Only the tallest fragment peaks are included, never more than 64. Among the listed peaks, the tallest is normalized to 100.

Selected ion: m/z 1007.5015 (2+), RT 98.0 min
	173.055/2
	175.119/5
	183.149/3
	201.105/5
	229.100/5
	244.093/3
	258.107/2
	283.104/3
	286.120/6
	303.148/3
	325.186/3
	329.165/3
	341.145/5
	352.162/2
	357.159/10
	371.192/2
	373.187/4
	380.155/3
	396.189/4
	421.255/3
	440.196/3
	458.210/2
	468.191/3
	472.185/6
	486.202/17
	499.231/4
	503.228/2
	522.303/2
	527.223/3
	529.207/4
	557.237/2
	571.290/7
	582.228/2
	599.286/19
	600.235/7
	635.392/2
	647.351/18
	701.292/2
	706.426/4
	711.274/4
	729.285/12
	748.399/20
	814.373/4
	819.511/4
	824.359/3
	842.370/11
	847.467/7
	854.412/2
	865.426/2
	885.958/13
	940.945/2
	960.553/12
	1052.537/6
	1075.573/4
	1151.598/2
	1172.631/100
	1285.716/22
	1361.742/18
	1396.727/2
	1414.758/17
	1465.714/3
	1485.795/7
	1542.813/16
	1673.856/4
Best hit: DGAPMGAELPDLVTPEFVR
Confidence in the match: 99%
Molecular formula: C89H140N22O29S | Theoretical neutral mass: 2012.9877 Da | Mass error: +0.4 ppm | Share of listed intensity explained: 78% | Protein match: Phosphomethylpyrimidine synthase (thiC, A1B684) | Residues: 152-170 | Protein's organism: Paracoccus denitrificans | Precursor neutral mass: 2012.988 Da
Labelled peaks:
	173.055/2 "b2"
	175.119/5 "y1"
	183.149/3 "none"
	201.105/5 "PM-CO internal"
	229.100/5 "PM internal"
	244.093/3 "b3"
	258.107/2 "GAE internal"
	283.104/3 "none"
	286.120/6 "PMG internal"
	303.148/3 "none"
	325.186/3 "none"
	329.165/3 "none"
	341.145/5 "b4"
	352.162/2 "none"
	357.159/10 "GAPM internal"
	371.192/2 "GAEL internal"
	373.187/4 "none"
	380.155/3 "none"
	396.189/4 "none"
	421.255/3 "y3"
	440.196/3 "none"
	458.210/2 "none"
	468.191/3 "none"
	472.185/6 "b5"
	486.202/17 "PMGAE internal"
	499.231/4 "none"
	503.228/2 "none"
	522.303/2 "none"
	527.223/3 "none"
	529.207/4 "b6"
	557.237/2 "none"
	571.290/7 "none"
	582.228/2 "b7-H2O"
	599.286/19 "PMGAEL internal"
	600.235/7 "none"
	635.392/2 "none"
	647.351/18 "y5"
	701.292/2 "a8"
	706.426/4 "none"
	711.274/4 "b8-H2O"
	729.285/12 "b8"
	748.399/20 "y6"
	814.373/4 "a9"
	819.511/4 "none"
	824.359/3 "b9-H2O"
	842.370/11 "b9"
	847.467/7 "y7"
	854.412/2 "none"
	865.426/2 "none"
	885.958/13 "y16^2"
	940.945/2 "none"
	960.553/12 "y8"
	1052.537/6 "none"
	1075.573/4 "y9"
	1151.598/2 "none"
	1172.631/100 "y10"
	1285.716/22 "y11"
	1361.742/18 "none"
	1396.727/2 "none"
	1414.758/17 "y12"
	1465.714/3 "none"
	1485.795/7 "y13"
	1542.813/16 "y14"
	1673.856/4 "y15"

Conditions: The sample was prepared from Paracoccus denitrificans SD1. Experimental condition: material: cells. Protease for the digest: trypsin. Mass spectrometer: Orbitrap Exploris 480. Fragmentation method: HCD.